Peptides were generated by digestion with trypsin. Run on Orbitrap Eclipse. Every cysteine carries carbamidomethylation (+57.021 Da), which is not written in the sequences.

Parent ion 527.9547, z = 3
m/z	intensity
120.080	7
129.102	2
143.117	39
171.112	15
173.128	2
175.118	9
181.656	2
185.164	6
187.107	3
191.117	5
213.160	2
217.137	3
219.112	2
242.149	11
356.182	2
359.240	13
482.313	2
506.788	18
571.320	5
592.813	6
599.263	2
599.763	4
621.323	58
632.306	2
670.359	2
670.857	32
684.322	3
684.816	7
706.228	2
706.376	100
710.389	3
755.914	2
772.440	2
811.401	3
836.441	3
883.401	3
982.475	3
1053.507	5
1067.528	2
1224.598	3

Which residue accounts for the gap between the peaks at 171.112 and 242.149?
Observed 71.037, residue mass 71.037, matched to alanine (A).

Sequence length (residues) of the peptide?
The peptide has 15 residues.

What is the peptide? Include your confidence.
AVAVGGDWVRPDLAR
Probability correct: 99%

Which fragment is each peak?
143.12 is a2 | 171.11 is b2 | 175.12 is y1 | 242.15 is b3 | 359.24 is y3 | 506.79 is y8++ | 571.32 is y5 | 592.81 is y10++ | 621.32 is y11++ | 670.86 is y12++ | 706.38 is y13++ | 710.39 is y6-NH3 | 755.91 is y14++

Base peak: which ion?
m/z 706.376 is due to y13++, that is, the last 13 residues (AVGGDWVRPDLAR), charge 2+.

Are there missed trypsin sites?
Missed sites: 0.